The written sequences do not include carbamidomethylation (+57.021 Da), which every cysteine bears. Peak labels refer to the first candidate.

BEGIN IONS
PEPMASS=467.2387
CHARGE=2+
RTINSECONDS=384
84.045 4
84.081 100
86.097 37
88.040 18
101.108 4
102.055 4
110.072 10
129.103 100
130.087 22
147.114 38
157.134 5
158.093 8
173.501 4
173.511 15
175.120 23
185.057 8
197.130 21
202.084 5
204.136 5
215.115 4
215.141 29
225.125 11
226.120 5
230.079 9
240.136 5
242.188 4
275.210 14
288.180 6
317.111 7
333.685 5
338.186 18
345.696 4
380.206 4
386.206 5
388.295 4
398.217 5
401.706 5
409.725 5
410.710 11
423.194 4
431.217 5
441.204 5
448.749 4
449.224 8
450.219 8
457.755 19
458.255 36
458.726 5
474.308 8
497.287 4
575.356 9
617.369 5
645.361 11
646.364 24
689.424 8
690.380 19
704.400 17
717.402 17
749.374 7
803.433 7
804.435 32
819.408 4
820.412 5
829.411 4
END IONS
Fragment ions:
* 147.114 = y1 +K
* 275.210 = y2 +K
* 388.295 = y3 +L
* 617.369 = y5 +ND
* 704.400 = y6 +S
* 409.725 = y7^2 +N
* 230.079 = b2 +DN
* 317.111 = b3 +S
* 129.103 = y1-H2O
* 130.087 = y1-NH3
* 88.040 = a1
* 202.084 = a2
* 458.726 = precursor-NH3^2
* 84.081 = Imm-K-NH3
* 86.097 = Imm-L/I
* 101.108 = Imm-K
Shortlist:
1. DNSNDLKK, almost certain
Chemical formula: C37H64N12O16 | Precursor mass error: +7.0 ppm | Explained intensity: 45% | Species: Saccharomyces cerevisiae | Stretches of unproven order: N4-D5

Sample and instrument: Biological source: Saccharomyces cerevisiae. Conditions of this sample: method: nano C18 LC, Orbitrap Fusion DDA, label-free. The protease here was trypsin. How were the ions fragmented? By HCD.